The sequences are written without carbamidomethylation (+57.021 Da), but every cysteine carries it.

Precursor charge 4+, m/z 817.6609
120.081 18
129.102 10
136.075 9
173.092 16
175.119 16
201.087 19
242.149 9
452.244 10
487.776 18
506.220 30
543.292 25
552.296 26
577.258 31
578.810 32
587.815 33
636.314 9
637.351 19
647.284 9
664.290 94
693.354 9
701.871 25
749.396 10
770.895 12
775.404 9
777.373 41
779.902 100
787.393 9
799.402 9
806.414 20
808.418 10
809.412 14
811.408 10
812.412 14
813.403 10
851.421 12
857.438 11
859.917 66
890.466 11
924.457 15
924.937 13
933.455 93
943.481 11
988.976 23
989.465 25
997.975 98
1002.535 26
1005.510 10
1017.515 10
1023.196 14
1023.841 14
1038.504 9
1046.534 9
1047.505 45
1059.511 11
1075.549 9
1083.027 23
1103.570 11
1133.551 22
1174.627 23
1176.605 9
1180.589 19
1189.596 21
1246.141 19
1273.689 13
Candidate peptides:
1. AELQGHLGPVTAVEFCPWRAGTLISASEDR (confidence 99%)
Mods: only the fixed ones | Monoisotopic mass: 3266.6142 Da | Explained intensity: 84% | Order taken from the database: A1-E2, L3-H6, P17-T22, S27-D29
Marked peaks: 120.081: immonium F; 173.092: a2; 175.119: y1; 201.087: b2; 242.149: internal LQ; 452.244: b9++; 506.220: y4; 543.292: b11-H2O++; 552.296: b11++; 577.258: y5; 578.810: b12-H2O++; 587.815: b12++; 636.314: b6; 637.351: b13++; 664.290: y6; 693.354: b14-NH3++; 701.871: b14++; 749.396: b7; 770.895: y14-H2O++; 775.404: b15++; 777.373: y7; 779.902: y14++; 806.414: b8; 813.403: parent-NH3++++; 859.917: y15++; 890.466: y8; 924.457: y16-H2O++; 924.937: y16-NH3++; 933.455: y16++; 988.976: y17-H2O++; 989.465: y17-NH3++; 997.975: y17++; 1002.535: b10; 1023.196: y28+++; 1038.504: y18-H2O++; 1047.505: y18++; 1083.027: y19++; 1133.551: y20++; 1174.627: b12; 1180.589: b22-H2O++; 1189.596: b22++; 1246.141: b23++; 1273.689: b13

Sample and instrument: Conditions of this sample: run type: standard. Precursors were fragmented using HCD. Sample: chemically synthesised peptides.